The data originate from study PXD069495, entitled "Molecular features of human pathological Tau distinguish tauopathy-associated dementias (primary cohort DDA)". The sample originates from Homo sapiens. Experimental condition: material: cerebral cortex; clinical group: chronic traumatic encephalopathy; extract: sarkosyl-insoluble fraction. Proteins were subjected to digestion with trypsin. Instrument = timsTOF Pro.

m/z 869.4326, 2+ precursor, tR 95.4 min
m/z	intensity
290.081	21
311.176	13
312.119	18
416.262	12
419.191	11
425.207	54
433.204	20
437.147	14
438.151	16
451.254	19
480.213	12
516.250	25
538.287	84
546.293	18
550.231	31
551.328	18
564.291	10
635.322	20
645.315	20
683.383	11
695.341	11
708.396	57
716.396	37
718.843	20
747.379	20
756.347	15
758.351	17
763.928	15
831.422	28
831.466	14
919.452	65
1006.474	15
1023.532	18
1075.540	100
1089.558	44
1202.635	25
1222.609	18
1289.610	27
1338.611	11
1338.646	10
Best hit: LIC[Propionamide]DFPFDGLLEER, 99%
Precursor error: +3.6 ppm
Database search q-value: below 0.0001
Organism: Homo sapiens
Precursor neutral mass: 1736.851 Da
Annotation:
290.081	21	n/a
311.176	13	n/a
312.119	18	n/a
416.262	12	n/a
419.191	11	n/a
425.207	54	n/a
433.204	20	y(3)
437.147	14	int. C[Propionamide]DF
438.151	16	n/a
451.254	19	n/a
480.213	12	n/a
516.250	25	b(4)
538.287	84	n/a
546.293	18	y(4)
550.231	31	int. IC[Propionamide]DF
551.328	18	n/a
564.291	10	n/a
635.322	20	n/a
645.315	20	b(5)-H2O
683.383	11	n/a
695.341	11	n/a
708.396	57	n/a
716.396	37	y(6)
718.843	20	n/a
747.379	20	n/a
756.347	15	y(12)(2+)
758.351	17	n/a
763.928	15	n/a
831.422	28	y(7)
831.466	14	n/a
919.452	65	n/a
1006.474	15	n/a
1023.532	18	n/a
1075.540	100	y(9)
1089.558	44	n/a
1202.635	25	n/a
1222.609	18	y(10)
1289.610	27	n/a
1338.611	11	n/a
1338.646	10	n/a